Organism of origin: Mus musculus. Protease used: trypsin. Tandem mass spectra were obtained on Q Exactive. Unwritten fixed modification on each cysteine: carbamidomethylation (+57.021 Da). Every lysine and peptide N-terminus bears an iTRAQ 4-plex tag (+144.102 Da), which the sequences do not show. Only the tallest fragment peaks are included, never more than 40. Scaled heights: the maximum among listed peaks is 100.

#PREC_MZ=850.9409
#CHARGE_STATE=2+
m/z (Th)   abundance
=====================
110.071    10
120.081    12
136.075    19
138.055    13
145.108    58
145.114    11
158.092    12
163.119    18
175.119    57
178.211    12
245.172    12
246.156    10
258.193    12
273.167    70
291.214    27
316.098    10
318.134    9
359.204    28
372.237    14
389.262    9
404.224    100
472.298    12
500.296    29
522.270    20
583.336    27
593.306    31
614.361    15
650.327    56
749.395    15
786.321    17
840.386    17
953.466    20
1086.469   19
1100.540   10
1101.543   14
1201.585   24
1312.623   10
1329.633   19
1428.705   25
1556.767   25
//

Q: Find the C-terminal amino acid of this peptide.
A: Arginine (R)

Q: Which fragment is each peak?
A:
y1+ +R: 175.12
y2+ +A: 246.16
y4+ +TG: 404.22
y8+: 840.39
y9+ +L: 953.47
y10+ +F: 1100.54
y11+ +T: 1201.59
y12+ +Q: 1329.63
y13+ +V: 1428.71
b1+ +Q: 273.17
b2+ +V: 372.24
b3+ +Q: 500.30
y1-NH3+: 158.09
y12-NH3+: 1312.62
b4-H2O+: 583.34
a1+: 245.17
a3+: 472.30
imm(F): 120.08
imm(Y): 136.08
whole tag: 145.11
y10+ isotope: 1101.54

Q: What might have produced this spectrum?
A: QVQTFLGYTDTGAR
Probability: 99%

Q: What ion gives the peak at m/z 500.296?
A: The peak at m/z 500.296 is b3+: the first 3 residues (QVQ), charge 1+.

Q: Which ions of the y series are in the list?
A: y1, y2, y4, y8, y9, y10, y11, y12 and y13.

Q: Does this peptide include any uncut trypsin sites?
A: None present.